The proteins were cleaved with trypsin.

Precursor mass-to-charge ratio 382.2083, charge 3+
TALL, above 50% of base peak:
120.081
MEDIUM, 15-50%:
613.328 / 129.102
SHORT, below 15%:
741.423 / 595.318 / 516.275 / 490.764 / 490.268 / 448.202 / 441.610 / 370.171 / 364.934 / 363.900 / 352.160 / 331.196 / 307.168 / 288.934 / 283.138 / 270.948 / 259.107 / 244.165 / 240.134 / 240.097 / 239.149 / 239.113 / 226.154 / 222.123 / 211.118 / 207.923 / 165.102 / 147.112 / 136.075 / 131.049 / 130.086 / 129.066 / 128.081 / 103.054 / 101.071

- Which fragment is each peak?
  147.112 = y1 +K, 244.165 = y2 +P, 331.196 = y3 +S, 516.275 = y5 +GQ, 613.328 = y6 +P, 307.168 = y6²⁺, 741.423 = y7 +K, 129.102 = y1-H2O, 130.086 = y1-NH3, 226.154 = y2-H2O, 595.318 = y6-H2O, 490.268 = y9-H2O²⁺, 490.764 = y9-NH3²⁺, 259.107 = b2-NH3, 283.138 = int PGQ, 370.171 = int PGQS, 101.071 = Imm-Q, 120.081 = Imm-F

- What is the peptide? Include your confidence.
  FQQKPGQSPK
Est. probability: 99%

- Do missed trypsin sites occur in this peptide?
  Missed cleavages: none.

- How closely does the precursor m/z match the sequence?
  Taking 382.2085 as the calculated m/z, the error equals -0.5 ppm.